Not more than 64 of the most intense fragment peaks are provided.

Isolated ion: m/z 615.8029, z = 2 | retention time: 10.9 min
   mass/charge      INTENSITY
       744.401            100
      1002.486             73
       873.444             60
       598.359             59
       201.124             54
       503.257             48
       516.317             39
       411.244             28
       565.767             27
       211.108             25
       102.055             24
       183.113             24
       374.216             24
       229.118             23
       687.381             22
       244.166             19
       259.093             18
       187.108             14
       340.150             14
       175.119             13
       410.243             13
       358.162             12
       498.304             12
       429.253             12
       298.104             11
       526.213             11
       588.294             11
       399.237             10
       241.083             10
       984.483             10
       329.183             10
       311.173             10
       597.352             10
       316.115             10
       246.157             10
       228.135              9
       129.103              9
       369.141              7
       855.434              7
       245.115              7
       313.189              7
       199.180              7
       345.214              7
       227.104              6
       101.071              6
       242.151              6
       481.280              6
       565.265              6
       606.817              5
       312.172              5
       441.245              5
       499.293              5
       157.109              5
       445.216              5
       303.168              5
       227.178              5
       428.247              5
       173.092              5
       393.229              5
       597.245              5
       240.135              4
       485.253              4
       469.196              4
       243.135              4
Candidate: EVEEGALEQAR (prob. 0.99)
Calculated mass: 1229.5888 Da
Precursor mass error: +2.0 ppm
Share of listed intensity explained: 59%
Observed mass: 1229.591 Da
Labelled peaks:
m/z 175.119: y1
m/z 246.157: y2
m/z 374.216: y3
m/z 503.257: y4
m/z 687.381: y6
m/z 744.401: y7
m/z 873.444: y8
m/z 1002.486: y9
m/z 229.118: b2
m/z 358.162: b3
m/z 157.109: y1-H2O
m/z 485.253: y4-H2O
m/z 855.434: y8-H2O
m/z 984.483: y9-H2O
m/z 211.108: b2-H2O
m/z 340.150: b3-H2O
m/z 469.196: b4-H2O
m/z 526.213: b5-H2O
m/z 102.055: a1
m/z 201.124: a2
m/z 241.083: internal-EE-H2O
m/z 242.151: internal-GAL
m/z 243.135: internal-LE
m/z 259.093: internal-EE
m/z 298.104: internal-EEG-H2O
m/z 316.115: internal-EEG
m/z 101.071: immonium Q

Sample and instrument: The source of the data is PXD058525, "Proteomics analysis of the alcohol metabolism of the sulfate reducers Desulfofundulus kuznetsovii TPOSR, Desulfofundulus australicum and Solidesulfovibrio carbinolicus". Recorded for this sample: organism: Desulfofundulus kuznetsovii; strain: TPOSR; material: cells; genotype: wild type; treatment: electron donor: lactate (control); dose: 20 mM; time: mid-exponential phase; setting: 55 °C. Protein digestion was performed with trypsin. Mass spectrometer: Orbitrap Exploris 480. Fragmentation method: HCD.